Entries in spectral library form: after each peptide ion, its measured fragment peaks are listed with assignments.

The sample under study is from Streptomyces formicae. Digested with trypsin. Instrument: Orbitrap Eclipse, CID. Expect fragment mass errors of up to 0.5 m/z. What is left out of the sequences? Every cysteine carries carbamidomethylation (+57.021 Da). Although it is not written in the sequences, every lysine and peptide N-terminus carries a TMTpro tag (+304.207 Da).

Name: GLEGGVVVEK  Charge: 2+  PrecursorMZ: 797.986
  362.25 79 = b1
  451.30 406 = y1
  475.27 134 = b2
  580.45 368 = y2
  604.37 432 = b3
  661.57 94 = b4 or y3-H2O
  679.48 611 = y3
  718.42 248 = b5
  762.10 155
  762.65 226
  763.08 104
  771.41 98
  772.06 105
  778.52 443 = y4
  779.72 180 = y4 isotope
  780.32 81
  788.96 309 = precursor-H2O++
  789.47 107
  817.44 418 = b6
  916.56 592 = b7
  917.54 87
  934.53 95 = y6
  991.61 611 = y7
  1015.53 289 = b8
  1015.83 178
  1116.72 85 = a9
  1120.70 254 = y8
  1144.63 464 = b9
  1145.68 88 = b9 isotope
  1290.81 135
  1362.74 108
  1365.84 195
  1433.92 146
  1434.87 738
  1435.84 283
  1436.92 214
  1437.85 485
  1438.88 695
  1439.87 1000
  1440.89 425
Chance of being right: 99%